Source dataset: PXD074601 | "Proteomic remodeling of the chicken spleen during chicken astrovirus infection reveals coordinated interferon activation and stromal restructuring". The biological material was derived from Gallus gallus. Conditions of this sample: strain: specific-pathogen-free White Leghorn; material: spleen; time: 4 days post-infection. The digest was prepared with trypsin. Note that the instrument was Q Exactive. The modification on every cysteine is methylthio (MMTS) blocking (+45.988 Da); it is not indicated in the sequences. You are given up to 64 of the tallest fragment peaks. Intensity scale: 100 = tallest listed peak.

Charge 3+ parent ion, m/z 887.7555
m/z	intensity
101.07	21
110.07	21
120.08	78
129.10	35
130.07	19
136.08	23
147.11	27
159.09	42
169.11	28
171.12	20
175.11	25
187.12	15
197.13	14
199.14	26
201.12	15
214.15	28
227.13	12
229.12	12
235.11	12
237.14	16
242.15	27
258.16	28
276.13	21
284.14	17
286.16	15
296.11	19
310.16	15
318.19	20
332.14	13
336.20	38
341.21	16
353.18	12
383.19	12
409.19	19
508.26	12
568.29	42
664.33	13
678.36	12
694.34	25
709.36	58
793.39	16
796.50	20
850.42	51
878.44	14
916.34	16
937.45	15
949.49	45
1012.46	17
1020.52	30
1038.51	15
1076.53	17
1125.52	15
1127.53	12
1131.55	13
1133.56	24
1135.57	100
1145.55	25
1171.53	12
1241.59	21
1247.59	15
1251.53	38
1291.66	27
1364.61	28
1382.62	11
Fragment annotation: y1 +K (147.11); y2 +C (296.11); y3 +L (409.19); y4 +V (508.26); y6 +GI (678.36); y7 +D (793.39); y8 +G (850.42); y9 +V (949.49); y10 +A (1020.52); b2 +HV (237.14); b3 +V (336.20); b6 +PM[Oxidation]N (694.34); b11 (1251.53); b12 +L (1364.61); y11-NH3 (1131.55); b3-H2O (318.19); Imm-Q (101.07); Imm-H (110.07); Imm-F (120.08)
Plausible peptides:
* HVVPM[Oxidation]NPETDDLFQAVGDGIVLCK as its M+2 isotope (65%)
* HVVP[Oxidation]MNPETDDLFQAVGDGIVLCK as its M+2 isotope (25%)
* HVVPM[Oxidation]NPETDDLFQ[Deamidated]AVGDGIVLCK as its M+1 isotope (5%)
Measured neutral mass: 2660.245 Da (M+2 peak)